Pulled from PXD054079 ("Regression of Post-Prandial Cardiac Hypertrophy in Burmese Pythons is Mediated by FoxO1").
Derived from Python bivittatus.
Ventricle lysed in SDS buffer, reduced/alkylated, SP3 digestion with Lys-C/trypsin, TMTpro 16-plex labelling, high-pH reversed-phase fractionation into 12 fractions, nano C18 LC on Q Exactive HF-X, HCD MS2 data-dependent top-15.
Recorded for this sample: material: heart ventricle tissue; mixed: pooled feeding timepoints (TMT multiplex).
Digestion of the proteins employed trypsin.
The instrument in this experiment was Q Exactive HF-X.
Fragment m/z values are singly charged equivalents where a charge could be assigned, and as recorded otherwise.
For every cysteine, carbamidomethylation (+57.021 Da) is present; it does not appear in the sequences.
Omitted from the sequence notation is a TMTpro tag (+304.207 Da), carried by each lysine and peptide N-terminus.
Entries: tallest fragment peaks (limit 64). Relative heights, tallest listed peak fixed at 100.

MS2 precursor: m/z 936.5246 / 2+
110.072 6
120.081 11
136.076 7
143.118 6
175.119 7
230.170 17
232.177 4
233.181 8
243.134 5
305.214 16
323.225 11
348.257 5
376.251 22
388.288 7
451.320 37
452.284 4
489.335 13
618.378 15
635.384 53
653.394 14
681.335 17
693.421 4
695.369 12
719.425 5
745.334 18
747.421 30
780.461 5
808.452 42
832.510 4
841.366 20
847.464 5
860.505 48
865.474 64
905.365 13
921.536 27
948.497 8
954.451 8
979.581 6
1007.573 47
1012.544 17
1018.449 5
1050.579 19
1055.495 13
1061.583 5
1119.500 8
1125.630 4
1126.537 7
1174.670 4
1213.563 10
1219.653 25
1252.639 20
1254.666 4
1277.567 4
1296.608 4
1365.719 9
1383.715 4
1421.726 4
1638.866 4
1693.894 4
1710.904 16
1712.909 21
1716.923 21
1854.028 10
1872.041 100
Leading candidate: ALEELFPDW(ox)K
Conf.: good, 90%
Mods: oxidation on W9; Monoisotopic mass: 1871.0326 Da; Mass error: +1.1 ppm; Share of listed intensity explained: 56%; From protein: Electron transfer flavoprotein-ubiquinone oxidoreductase (ETFDH, A0A9F2R5J8); Residues: 125-134; Precursor neutral mass: 1871.035 Da; Residues the ladder does not order: P7-D8
Fragment annotation:
110.072 6 ?
120.081 11 immonium F
136.076 7 ?
143.118 6 ?
175.119 7 ?
230.170 17 ?
232.177 4 ?
233.181 8 ?
243.134 5 ?
305.214 16 whole tag
323.225 11 ?
348.257 5 a1
376.251 22 b1
388.288 7 ?
451.320 37 y1
452.284 4 ?
489.335 13 b2
618.378 15 b3
635.384 53 y2-H2O
653.394 14 y2
681.335 17 ?
693.421 4 ?
695.369 12 ?
719.425 5 a4
745.334 18 ?
747.421 30 b4
780.461 5 ?
808.452 42 ?
832.510 4 a5
841.366 20 ?
847.464 5 y4-H2O
860.505 48 b5
865.474 64 y4
905.365 13 ?
921.536 27 ?
948.497 8 ?
954.451 8 ?
979.581 6 a6
1007.573 47 b6
1012.544 17 y5
1018.449 5 ?
1050.579 19 ?
1055.495 13 ?
1061.583 5 ?
1119.500 8 ?
1125.630 4 y6
1126.537 7 ?
1174.670 4 ?
1213.563 10 ?
1219.653 25 b8
1252.639 20 ?
1254.666 4 y7
1277.567 4 ?
1296.608 4 ?
1365.719 9 ?
1383.715 4 y8
1421.726 4 b9
1638.866 4 ?
1693.894 4 ?
1710.904 16 ?
1712.909 21 ?
1716.923 21 ?
1854.028 10 ?
1872.041 100 prec